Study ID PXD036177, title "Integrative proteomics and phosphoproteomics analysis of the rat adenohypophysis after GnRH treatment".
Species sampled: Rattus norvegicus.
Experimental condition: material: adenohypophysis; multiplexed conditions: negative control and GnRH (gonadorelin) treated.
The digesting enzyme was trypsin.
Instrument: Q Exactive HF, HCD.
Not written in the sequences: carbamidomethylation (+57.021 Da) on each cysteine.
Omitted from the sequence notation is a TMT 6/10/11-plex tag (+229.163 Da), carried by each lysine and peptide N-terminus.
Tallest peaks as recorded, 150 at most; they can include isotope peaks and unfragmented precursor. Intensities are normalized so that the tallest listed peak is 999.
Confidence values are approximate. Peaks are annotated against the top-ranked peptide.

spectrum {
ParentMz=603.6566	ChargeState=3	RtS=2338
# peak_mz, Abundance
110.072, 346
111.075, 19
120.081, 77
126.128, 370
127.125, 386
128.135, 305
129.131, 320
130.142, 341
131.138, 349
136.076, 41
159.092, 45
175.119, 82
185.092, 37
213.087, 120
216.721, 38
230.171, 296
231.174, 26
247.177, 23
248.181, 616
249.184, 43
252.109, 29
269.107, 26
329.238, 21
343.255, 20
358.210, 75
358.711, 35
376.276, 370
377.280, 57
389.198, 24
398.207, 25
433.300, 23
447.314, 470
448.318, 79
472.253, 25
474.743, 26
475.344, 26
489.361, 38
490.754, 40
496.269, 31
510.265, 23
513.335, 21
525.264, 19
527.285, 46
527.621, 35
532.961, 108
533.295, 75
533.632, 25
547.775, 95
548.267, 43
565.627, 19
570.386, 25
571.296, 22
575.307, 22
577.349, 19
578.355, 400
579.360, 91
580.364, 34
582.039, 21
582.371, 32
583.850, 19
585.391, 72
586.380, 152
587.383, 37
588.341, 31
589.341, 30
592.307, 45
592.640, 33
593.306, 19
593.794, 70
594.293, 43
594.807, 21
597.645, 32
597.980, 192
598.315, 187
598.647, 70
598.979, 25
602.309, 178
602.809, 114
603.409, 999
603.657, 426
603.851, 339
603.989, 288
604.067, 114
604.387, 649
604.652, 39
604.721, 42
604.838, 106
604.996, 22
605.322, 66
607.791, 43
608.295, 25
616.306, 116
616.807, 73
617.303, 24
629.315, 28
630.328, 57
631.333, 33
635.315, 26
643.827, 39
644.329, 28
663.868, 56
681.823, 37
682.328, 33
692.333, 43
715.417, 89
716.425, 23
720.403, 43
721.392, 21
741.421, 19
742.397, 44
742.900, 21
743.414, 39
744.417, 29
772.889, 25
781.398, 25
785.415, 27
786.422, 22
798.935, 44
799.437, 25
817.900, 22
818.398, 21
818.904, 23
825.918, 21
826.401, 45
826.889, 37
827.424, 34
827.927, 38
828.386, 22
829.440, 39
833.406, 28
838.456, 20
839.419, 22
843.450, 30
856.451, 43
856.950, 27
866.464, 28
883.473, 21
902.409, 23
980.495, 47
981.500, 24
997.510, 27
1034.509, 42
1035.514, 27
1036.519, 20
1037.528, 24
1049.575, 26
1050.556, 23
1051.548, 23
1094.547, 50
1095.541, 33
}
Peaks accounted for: 376.28 y1 +K; 447.31 y2 +A; 578.36 y3 +M; 715.42 y4 +H; 358.21 y4^2; 472.25 y6^2 +NN; 866.46 b6; 980.50 b7 +N; 490.75 b7^2; 1094.55 b8 +N; 547.78 b8^2; 616.31 b9^2 +H; 681.82 b10^2 +M; 607.79 b9-NH3^2; 597.65 precursor-H2O^3; 597.98 precursor-NH3^3; 603.66 precursor^3; 110.07 immonium H; 230.17 tag ion; 126.13 reporter; 127.13 reporter; 128.14 reporter; 129.13 reporter; 130.14 reporter; 131.14 reporter; 111.08 immonium H iso1; 231.17 tag ion iso1; 358.71 y4^2 iso1; 377.28 y1 iso1; 448.32 y2 iso1; 579.36 y3 iso1; 580.36 y3 iso2; 598.32 precursor-NH3^3 iso1; 598.65 precursor-NH3^3 iso2; 598.98 precursor-NH3^3 iso3; 603.99 precursor^3 iso1; 608.30 b9-NH3^2 iso1; 616.81 b9^2 iso1; 617.30 b9^2 iso2; 682.33 b10^2 iso1; 716.43 y4 iso1; 981.50 b7 iso1; 1095.54 b8 iso1
Top candidate: PDLSSHNNHMAK (confidence 0.98)
Elemental formula: C71[13C]8H127N21[15N]2O23S | Theoretical neutral mass: 1807.9405 Da | Error: +4.1 ppm | Explained intensity: 49% | Backbone bonds with an ion: 6 of 11 | Protein: Creatine kinase B-type (Ckb, P07335) | Location: 21-32 | Organism: Rattus norvegicus | Precursor neutral mass: 1807.948 Da | Order taken from the database: P1-H6